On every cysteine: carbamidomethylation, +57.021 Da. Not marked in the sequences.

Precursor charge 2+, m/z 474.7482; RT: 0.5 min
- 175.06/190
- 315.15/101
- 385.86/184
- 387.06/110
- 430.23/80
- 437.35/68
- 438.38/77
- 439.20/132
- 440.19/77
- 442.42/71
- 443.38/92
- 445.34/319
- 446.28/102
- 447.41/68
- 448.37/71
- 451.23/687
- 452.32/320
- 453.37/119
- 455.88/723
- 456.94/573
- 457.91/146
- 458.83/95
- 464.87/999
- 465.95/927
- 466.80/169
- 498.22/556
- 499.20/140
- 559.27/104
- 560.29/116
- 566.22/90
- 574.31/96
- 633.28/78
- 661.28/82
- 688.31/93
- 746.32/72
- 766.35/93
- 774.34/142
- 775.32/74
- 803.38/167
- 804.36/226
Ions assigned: 175.06 (y1 +R); 451.23 (y3 +YL); 566.22 (y4 +D); 766.35 (y6 +AE); 498.22 (b4); 661.28 (b5 +Y); 774.34 (b6 +L); 633.28 (a5); 746.32 (a6); 499.20 (b4 iso1); 775.32 (b6 iso1)
Potential peptides: {"(+26.02)-RAEDYLR": 0.55}

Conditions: Digestion was done with trypsin. The peptides were measured on LTQ Orbitrap Velos. Fragment masses are of low resolution, good to about 0.5 m/z.